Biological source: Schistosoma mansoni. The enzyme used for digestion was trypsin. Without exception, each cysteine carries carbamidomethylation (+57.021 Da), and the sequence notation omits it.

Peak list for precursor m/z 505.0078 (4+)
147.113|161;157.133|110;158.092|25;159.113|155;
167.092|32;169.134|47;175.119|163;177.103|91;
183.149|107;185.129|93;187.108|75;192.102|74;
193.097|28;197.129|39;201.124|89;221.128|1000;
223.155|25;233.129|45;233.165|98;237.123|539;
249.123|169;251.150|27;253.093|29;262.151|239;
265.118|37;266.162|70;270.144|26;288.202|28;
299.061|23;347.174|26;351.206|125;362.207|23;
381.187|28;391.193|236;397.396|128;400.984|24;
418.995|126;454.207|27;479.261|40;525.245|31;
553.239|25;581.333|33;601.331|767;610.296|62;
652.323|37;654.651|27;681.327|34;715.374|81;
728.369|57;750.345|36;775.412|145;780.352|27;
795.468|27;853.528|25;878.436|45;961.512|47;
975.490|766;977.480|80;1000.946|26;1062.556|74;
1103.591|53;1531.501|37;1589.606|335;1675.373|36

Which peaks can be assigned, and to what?
* 157.13 = LA-CO internal
* 158.09 = y1-NH3
* 175.12 = y1
* 185.13 = LA internal
* 221.13 = a2
* 249.12 = b2
* 253.09 = DH internal
* 262.15 = y2
* 266.16 = HK internal
* 362.21 = b3
* 381.19 = DHK internal
* 391.19 = y3
* 601.33 = y5
* 715.37 = y6
* 878.44 = y7
* 975.49 = y8
* 1103.59 = y9

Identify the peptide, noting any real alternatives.
TFLATQDHKPYNPIESR
Reliability: confident

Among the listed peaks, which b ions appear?
b2 and b3.

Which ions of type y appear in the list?
y1, y2, y3, y5, y6, y7, y8 and y9.

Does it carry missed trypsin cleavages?
The peptide contains none.

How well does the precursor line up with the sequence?
m/z (calc) = 505.0089; error = -2.2 ppm.